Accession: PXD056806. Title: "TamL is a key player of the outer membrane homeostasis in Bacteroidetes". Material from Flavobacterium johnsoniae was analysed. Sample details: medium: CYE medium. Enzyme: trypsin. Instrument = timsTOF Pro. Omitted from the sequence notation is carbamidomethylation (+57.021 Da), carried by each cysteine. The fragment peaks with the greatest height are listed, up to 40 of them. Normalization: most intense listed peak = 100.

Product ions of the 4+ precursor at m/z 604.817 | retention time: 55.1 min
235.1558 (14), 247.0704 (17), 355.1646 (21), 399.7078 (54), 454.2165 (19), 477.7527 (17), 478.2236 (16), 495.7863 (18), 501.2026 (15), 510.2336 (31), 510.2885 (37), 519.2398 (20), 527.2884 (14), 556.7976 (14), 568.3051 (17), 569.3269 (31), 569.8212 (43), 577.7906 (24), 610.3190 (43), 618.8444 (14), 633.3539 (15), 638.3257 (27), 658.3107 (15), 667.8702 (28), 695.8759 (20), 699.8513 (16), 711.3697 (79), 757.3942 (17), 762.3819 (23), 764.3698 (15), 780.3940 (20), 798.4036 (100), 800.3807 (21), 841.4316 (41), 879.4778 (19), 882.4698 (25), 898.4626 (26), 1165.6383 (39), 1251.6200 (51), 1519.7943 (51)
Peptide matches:
1) HLSDGKPLGIFPAGEVSTYKDGK - confident
Formula: C109H170N28O34
Explained intensity: 56%
Bonds covered: 12 of 22
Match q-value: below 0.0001
Order not shown by the fragments: H1-G5, L8-I10, A13-G14, Y19-G22
Labelled peaks: int(PAGE) 355.1646, y7^2 399.7078, b5 510.2336, y11^2 577.7906, y5 610.3190, b6 638.3257, b14^2 695.8759, y13^2 699.8513, y6 711.3697, b22^3 757.3942, y7-18 780.3940, y7 798.4036, y16^2 841.4316, b11 1165.6383, y12 1251.6200, b15 1519.7943